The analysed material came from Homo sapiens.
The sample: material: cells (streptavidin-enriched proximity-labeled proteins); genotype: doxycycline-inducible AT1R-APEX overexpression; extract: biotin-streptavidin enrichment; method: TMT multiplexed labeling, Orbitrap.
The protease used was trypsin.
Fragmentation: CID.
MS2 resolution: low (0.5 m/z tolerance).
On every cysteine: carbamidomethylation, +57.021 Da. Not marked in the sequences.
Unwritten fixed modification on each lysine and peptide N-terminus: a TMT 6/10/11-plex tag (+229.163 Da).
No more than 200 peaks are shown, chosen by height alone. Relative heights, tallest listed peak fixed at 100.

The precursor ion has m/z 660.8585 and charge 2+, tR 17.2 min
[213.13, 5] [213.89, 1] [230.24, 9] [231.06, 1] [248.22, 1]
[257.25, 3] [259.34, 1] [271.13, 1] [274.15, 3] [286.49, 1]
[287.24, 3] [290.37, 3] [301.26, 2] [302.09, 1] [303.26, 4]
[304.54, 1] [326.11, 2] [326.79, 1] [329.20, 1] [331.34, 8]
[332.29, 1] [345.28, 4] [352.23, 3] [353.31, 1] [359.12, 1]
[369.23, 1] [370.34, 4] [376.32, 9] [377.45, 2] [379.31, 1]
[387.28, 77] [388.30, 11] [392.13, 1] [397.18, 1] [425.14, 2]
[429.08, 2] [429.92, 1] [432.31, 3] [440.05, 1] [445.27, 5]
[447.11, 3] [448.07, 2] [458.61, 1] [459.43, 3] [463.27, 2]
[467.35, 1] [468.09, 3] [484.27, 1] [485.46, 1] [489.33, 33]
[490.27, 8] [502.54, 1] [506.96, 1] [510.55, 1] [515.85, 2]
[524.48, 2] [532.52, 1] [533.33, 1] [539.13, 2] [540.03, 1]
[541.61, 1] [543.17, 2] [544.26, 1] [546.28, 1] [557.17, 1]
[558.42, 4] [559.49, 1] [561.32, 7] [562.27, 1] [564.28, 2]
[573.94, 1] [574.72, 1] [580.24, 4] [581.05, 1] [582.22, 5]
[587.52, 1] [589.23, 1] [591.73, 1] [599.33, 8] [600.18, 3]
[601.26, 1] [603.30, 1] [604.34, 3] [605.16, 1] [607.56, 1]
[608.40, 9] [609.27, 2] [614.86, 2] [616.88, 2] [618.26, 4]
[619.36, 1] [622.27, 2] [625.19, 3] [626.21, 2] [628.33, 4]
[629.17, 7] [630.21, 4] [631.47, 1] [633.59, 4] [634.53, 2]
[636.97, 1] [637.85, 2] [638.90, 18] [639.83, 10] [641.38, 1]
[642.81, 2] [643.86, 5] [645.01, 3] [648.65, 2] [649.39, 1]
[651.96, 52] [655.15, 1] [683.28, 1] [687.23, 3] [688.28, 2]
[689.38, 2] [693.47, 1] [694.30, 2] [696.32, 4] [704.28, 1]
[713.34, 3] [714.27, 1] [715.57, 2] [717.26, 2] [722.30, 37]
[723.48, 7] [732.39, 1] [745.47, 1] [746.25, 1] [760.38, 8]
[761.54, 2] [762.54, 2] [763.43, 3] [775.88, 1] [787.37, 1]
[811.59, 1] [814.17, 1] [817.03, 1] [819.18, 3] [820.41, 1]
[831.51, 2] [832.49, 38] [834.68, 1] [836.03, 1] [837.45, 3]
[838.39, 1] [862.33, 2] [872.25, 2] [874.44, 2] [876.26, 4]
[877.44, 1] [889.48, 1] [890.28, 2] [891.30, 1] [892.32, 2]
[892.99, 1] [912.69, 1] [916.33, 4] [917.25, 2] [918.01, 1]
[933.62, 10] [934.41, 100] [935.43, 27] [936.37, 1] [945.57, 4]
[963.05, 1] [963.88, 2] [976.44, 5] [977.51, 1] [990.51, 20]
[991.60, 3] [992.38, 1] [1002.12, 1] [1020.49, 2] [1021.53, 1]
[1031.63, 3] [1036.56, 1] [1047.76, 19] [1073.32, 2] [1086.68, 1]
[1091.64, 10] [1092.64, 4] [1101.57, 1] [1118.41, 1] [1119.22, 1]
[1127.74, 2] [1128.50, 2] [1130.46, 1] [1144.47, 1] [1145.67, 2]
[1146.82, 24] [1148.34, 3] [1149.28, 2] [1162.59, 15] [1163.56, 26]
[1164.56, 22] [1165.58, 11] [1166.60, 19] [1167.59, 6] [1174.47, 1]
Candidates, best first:
- TGGYNPDLVR - 0.99
Modifications: only the fixed ones
Formula: C55[13C]4H94N15[15N]O18
Intensity explained: 43%
Backbone bonds with an ion: 8 of 9
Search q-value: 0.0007
Source protein: Filamin-B (FLNB, O75369)
Protein positions: 640-649
Protein's organism: Homo sapiens
Measured neutral mass: 1319.702 Da
Residues the ladder does not order: P6-D7
Marked peaks:
y2-NH3 257.25
y2 274.15
a1 303.26
b1 331.34
y3 387.28
b3 445.27
y5 599.33
y5 iso1 600.18
b4 608.40
b4 iso1 609.27
precursor-H2O^2+ 651.96
y6 713.34
y6 iso1 714.27
b5 722.30
b5 iso1 723.48
y8 933.62
b7 934.41
b7 iso1 935.43
y9 990.51
y9 iso1 991.60
b8 1047.76
b9 1146.82